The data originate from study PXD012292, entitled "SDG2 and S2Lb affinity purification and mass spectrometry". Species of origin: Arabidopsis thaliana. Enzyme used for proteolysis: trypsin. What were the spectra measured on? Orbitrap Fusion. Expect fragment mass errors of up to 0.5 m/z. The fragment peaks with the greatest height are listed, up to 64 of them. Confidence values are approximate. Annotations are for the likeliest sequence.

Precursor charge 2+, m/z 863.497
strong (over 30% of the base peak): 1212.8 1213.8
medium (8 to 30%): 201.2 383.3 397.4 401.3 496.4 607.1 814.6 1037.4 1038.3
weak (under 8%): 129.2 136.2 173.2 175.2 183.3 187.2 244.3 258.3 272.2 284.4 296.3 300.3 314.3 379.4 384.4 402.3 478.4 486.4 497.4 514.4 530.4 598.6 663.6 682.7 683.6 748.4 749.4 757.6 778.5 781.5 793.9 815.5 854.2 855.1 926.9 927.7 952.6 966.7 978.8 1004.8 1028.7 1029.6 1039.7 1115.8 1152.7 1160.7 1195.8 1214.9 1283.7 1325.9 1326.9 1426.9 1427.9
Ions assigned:
y1 +R 175.2
y3 +NL 402.3
y4 +Q 530.4
y6 +NL 757.6
y7 +G 814.6
y8 +I 927.7
y9 +T 1028.7
y10 +S 1115.8
y11 +P 1212.8
y11++ 607.1
y12 +L 1325.9
y12++ 663.6
y13 +T 1426.9
b2 +SL 201.2
b3 +V 300.3
b4 +T 401.3
b5 +L 514.4
y11-NH3 1195.8
b2-H2O 183.3
b4-H2O 383.3
b5-H2O 496.4
b8-H2O 781.5
a2 173.2
a3 272.2
a5 486.4
y7 iso1 815.5
y11 iso1 1213.8
y12 iso1 1326.9
y13 iso1 1427.9
Likeliest peptide: SLVTLPSTIGNLQNLR
Match confidence: almost certain
Other contenders: n/a
Chemical formula: C75H132N22O24 | Intensity explained: 70% | Backbone bonds with an ion: 12 of 15 | Observed mass: 1724.979 Da | Residues the ladder does not order: S1-L2, N11-L12, N14-L15